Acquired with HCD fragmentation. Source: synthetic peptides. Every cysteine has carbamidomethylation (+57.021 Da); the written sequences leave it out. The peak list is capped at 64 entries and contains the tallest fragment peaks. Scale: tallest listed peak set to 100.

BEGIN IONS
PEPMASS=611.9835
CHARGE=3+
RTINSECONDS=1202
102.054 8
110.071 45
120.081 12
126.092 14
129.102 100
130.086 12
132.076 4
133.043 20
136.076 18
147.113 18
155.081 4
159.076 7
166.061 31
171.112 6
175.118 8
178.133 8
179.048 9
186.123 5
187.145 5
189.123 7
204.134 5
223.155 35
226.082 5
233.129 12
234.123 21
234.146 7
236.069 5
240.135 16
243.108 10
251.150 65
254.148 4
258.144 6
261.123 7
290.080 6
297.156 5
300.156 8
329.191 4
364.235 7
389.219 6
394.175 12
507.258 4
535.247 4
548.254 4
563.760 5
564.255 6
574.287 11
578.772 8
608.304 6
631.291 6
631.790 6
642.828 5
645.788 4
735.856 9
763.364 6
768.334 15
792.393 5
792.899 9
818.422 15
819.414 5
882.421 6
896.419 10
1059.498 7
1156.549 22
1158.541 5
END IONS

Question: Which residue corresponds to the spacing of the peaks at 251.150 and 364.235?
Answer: With a residue mass of 113.084, leucine or isoleucine (L/I) matches the gap of 113.085.

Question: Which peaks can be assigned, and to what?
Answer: 129.102 is y1-H2O; 251.150 is b2; 110.071 is Imm-H; 223.155 is a2; 1156.549 is y9; 133.043 is Imm-C(cam); 136.076 is Imm-Y; 147.113 is y1; 240.135 is int. EK-H2O; 768.334 is y6; 130.086 is y1-NH3; 394.175 is y3; 233.129 is int. PY-CO; 574.287 is y14^3+; 896.419 is y7; 735.856 is y12^2+; 792.899 is y13^2+ iso1; 578.772 is y9^2+; 102.054 is Imm-E; 300.156 is int. IGE; 1059.498 is y8; 261.123 is int. PY; 364.235 is b3; 234.146 is y2; 608.304 is y5; 389.219 is int. KPY; 171.112 is int. IG; 258.144 is int. EK; 642.828 is y10^2+; 792.393 is y13^2+; 507.258 is y4

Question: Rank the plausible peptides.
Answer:
- IHIGEKPYKCTLCSK, high